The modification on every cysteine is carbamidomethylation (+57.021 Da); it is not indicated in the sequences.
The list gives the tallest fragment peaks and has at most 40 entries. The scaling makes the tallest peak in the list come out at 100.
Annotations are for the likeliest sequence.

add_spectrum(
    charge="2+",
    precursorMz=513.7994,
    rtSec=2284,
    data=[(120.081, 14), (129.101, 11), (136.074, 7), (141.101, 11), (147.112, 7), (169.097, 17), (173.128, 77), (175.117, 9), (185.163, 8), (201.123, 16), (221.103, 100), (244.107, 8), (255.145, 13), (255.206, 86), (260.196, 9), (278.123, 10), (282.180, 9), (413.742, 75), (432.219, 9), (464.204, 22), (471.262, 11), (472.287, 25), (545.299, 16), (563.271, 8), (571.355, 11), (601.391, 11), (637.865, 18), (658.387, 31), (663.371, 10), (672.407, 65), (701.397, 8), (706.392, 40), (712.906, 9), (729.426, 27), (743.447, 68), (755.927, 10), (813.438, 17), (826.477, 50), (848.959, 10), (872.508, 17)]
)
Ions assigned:
175.12,y1 +R
432.22,y3 +EQ
545.30,y4 +L
658.39,y5 +L
729.43,y6 +A
826.48,y7 +P
413.74,y7²⁺
201.12,b2 +SL
173.13,a2
282.18,LPA internal
Best hit: SLPALLEQR [99%]
Matched intensity: 33%; Observed mass: 1025.584 Da

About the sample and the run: The digestion used trypsin. Spectra were acquired by HCD fragmentation; the instrument was LTQ Orbitrap Elite.